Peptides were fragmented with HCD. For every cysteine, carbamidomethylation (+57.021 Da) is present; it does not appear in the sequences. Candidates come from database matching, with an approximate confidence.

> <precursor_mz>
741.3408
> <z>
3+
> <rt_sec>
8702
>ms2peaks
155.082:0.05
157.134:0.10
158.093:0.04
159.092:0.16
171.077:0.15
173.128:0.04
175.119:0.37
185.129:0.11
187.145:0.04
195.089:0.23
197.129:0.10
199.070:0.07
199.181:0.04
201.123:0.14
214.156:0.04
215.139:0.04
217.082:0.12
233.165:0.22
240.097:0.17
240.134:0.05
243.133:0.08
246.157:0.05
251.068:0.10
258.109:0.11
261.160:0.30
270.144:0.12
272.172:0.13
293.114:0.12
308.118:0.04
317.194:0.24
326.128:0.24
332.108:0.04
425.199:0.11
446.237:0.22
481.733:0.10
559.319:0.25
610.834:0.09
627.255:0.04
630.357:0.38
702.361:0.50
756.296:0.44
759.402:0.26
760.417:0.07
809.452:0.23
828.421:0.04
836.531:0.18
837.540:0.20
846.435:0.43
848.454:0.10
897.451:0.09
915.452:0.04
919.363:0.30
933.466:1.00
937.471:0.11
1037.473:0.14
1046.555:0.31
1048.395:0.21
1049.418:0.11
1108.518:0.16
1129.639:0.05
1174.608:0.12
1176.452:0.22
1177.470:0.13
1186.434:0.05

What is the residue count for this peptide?
20 amino acid residues.

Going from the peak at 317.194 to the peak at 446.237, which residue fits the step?
The gap amounts to 129.043; the matching residue is glutamate (E) at residue mass 129.043.

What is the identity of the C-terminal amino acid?
R, that is, arginine.

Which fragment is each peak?
- y9, 933.466
- b7, 756.296
- y8, 846.435
- y6, 630.357
- y1, 175.119
- y10, 1046.555
- b8, 919.363
- y7, 759.402
- y5, 559.319
- b3, 326.128
- y3, 317.194
- b2, 195.089
- b10, 1176.452
- y4, 446.237
- b9, 1048.395
- int EQ-H2O, 240.097
- int LS, 201.123
- int SE, 217.082
- y11, 1174.608
- int EY, 293.114
- b4, 425.199
- int AL, 185.129
- int EQ, 258.109
- int AL-CO, 157.134
- int LE, 243.133
- int SE-H2O, 199.070
- y2, 246.157
- int LS-CO, 173.128
- b3-H2O, 308.118
- int SDE, 332.108
- y9-H2O, 915.452
- b6, 627.255
- y8-H2O, 828.421
- y1-NH3, 158.093
- int LE-CO, 215.139

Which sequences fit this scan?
{"GHMVSDEYEQLSSEALEAAR": 0.99}

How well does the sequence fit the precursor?
With a calculated m/z of 741.3392, the error comes to +2.2 ppm.